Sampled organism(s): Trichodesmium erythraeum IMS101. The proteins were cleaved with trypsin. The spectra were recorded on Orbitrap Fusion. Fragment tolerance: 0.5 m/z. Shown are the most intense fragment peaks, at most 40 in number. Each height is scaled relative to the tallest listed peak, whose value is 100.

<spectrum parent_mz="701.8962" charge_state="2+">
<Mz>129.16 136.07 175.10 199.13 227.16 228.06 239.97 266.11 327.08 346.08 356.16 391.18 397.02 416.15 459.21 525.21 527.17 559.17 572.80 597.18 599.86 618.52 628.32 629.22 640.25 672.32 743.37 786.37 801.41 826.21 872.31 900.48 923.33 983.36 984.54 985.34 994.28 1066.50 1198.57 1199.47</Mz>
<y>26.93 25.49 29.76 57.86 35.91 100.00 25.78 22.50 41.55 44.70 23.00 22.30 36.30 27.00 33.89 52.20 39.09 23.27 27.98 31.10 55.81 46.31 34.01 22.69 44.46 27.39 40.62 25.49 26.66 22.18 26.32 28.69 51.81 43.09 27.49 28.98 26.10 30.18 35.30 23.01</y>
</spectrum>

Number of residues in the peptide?
Residues: 11.

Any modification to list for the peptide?
No, none to report.

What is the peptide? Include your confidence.
LNYLLNFHQIK
How sure: 98%

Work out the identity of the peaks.
129.16	y1-H2O
136.07	imm(Y)
228.06	b2
391.18	b3
525.21	y4
672.32	y5
786.37	y6

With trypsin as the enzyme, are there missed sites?
None present.

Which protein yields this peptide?
Cupin 4 (Tery_3032, Q10ZZ1), residues 45 to 55.

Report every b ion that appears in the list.
b2 and b3.